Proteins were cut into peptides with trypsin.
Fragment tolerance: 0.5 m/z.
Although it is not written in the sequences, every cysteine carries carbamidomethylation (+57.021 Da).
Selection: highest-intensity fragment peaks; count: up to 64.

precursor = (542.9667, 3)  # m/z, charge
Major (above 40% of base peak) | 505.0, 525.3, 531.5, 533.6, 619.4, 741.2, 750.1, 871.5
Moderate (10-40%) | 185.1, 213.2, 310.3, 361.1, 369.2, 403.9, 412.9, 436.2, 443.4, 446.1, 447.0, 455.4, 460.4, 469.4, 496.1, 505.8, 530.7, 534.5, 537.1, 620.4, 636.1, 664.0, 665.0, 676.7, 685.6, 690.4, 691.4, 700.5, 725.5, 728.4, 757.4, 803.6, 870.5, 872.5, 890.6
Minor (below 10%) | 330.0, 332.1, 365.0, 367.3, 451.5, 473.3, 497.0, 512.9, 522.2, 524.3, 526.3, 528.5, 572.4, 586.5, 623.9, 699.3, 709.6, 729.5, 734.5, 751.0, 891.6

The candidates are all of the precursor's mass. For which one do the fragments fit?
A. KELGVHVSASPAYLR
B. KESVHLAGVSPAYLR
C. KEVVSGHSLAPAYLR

C

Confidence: near certain, 99%
Peak identities:
310.3 → y5++
369.2 → b7++ or b11+++
403.9 → b8-H2O++
412.9 → b8++
446.1 → y8++
451.5 → y3 or y13-H2O+++
460.4 → b9-H2O++
469.4 → b9++
505.0 → b10++
522.2 → y4
525.3 → b5-H2O
537.1 → precursor-H2O+++
572.4 → a6
586.5 → y11++
619.4 → y5
620.4 → y5 13C
636.1 → y12++
685.6 → y13++
690.4 → y6
691.4 → y6 13C
750.1 → y14++
803.6 → y7
890.6 → y8
891.6 → y8 13C